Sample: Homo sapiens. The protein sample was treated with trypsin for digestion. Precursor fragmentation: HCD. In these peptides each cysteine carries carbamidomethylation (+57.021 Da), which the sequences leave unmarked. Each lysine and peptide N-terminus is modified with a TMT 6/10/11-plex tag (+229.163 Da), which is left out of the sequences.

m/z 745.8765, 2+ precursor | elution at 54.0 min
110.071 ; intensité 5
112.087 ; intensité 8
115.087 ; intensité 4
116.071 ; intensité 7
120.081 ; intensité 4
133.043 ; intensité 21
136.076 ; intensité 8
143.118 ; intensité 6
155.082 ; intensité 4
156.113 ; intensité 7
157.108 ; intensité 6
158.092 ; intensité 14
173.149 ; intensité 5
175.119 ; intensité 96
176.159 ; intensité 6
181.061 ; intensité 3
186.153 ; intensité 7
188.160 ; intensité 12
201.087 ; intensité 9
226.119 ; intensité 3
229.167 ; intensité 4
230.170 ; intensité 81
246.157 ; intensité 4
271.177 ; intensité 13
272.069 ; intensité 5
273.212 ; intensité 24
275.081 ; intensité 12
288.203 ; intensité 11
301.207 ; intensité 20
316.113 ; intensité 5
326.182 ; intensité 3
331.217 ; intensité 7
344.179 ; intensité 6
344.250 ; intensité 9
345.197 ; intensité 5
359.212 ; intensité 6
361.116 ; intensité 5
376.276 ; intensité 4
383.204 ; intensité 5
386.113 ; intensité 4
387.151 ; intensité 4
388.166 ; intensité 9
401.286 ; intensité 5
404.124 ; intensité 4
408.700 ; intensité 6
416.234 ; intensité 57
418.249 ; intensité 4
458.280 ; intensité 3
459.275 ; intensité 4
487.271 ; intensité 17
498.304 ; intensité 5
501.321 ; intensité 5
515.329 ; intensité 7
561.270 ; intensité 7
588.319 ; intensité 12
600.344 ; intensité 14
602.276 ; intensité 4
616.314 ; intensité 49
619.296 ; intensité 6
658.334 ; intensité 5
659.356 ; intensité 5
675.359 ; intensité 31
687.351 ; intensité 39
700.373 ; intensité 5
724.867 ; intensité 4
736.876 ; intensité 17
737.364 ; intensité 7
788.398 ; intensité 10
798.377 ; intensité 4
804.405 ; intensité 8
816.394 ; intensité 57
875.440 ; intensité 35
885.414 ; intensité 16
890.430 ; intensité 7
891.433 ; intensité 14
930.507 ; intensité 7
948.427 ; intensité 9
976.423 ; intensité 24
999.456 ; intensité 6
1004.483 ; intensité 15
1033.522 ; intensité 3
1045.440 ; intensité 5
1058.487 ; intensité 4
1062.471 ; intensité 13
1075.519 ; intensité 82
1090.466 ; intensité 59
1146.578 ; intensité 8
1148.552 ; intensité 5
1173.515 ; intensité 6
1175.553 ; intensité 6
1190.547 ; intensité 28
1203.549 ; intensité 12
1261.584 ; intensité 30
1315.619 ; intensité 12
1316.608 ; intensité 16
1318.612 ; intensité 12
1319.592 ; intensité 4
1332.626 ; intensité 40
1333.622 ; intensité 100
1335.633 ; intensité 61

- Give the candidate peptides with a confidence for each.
  ADAEAECNILR
Confidence: 0.99

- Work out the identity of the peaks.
  - 175.119: y1
- 288.203: y2
- 401.286: y3
- 515.329: y4
- 675.359: y5
- 804.405: y6
- 875.440: y7
- 1004.483: y8
- 1075.519: y9
- 1190.547: y10
- 301.207: b1
- 416.234: b2
- 487.271: b3
- 616.314: b4
- 687.351: b5
- 816.394: b6
- 976.423: b7
- 1090.466: b8
- 1203.549: b9
- 157.108: y1-18
- 158.092: y1-17
- 271.177: y2-17
- 498.304: y4-17
- 658.334: y5-17
- 1058.487: y9-17
- 1173.515: y10-17
- 798.377: b6-18
- 273.212: a1
- 459.275: a3
- 588.319: a4
- 659.356: a5
- 788.398: a6
- 948.427: a7
- 1062.471: a8
- 1175.553: a9
- 736.876: p-18(2+)
- 737.364: p-17(2+)
- 201.087: internal AE
- 275.081: internal CN
- 316.113: internal DAE
- 361.116: internal AEC
- 386.113: internal ECN-18
- 387.151: internal DAEA
- 388.166: internal CNI
- 404.124: internal ECN
- 112.087: immonium R-17
- 133.043: immonium C(cam)
- 230.170: cleaved tag

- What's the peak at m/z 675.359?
  You are looking at y5 at m/z 675.359, which corresponds to the last 5 residues (CNILR), charge 1+.

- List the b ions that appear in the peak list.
  b1, b2, b3, b4, b5, b6, b7, b8 and b9.